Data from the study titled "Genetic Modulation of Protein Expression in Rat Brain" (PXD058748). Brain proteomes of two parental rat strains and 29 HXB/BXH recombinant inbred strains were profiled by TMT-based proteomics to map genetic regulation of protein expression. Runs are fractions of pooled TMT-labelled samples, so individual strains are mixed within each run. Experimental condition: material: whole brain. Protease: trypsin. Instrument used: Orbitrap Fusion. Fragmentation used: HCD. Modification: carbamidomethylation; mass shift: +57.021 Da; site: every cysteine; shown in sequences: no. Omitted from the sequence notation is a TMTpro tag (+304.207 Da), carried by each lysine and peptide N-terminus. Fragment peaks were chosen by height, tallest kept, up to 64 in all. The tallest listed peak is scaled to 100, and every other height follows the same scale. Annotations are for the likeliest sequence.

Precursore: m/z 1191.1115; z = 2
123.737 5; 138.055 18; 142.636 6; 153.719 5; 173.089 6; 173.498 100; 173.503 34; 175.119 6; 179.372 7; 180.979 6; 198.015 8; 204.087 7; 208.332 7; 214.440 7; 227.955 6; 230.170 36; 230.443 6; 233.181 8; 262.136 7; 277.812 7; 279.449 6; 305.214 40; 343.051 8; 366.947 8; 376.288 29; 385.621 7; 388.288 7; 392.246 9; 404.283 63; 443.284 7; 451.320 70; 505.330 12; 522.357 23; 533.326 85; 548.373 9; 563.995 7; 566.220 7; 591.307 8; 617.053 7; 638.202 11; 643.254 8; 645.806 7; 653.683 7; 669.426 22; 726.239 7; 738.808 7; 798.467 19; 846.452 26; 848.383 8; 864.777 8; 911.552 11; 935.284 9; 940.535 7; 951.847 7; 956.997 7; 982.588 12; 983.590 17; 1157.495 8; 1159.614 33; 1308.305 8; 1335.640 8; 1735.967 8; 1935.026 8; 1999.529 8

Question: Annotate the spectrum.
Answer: 305.214 = intact tag, 376.288 = a1, 404.283 = b1, 451.320 = y1, 505.330 = a2, 522.357 = y2, 533.326 = b2, 669.426 = y3, 798.467 = y4, 846.452 = b5, 911.552 = y5, 982.588 = y6, 1335.640 = b10-64

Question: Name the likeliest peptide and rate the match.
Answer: {"VEPTDGSFM(ox)DAIEFAK": 0.99}

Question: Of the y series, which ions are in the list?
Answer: y1, y2, y3, y4, y5 and y6.